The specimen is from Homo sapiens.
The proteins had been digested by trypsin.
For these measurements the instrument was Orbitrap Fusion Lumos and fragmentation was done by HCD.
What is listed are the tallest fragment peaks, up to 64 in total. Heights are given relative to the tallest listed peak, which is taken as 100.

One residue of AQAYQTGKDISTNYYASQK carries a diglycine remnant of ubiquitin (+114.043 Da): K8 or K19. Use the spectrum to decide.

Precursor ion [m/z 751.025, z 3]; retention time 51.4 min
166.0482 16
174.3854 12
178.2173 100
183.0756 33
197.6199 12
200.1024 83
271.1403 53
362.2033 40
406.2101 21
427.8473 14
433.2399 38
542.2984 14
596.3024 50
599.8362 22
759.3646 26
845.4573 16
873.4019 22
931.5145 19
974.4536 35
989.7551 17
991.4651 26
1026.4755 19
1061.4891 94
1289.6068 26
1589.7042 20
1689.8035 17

Site assignment: K8 (AQAYQTGK(gg)DISTNYYASQK). Putting the modification on K8 matches y3 at 362.2033, y5 at 596.3024 and y9 at 1061.4891; putting it on K19 does not.

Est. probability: 99%
Fragment annotation:
- y9, 1061.49
- b2, 200.10
- b3, 271.14
- y5, 596.30
- y3, 362.20
- y4, 433.24
- y8, 974.45
- b2-NH3, 183.08
- y11, 1289.61
- y6, 759.36
- y7, 873.40
- y17(2+), 1026.48
- y14, 1689.80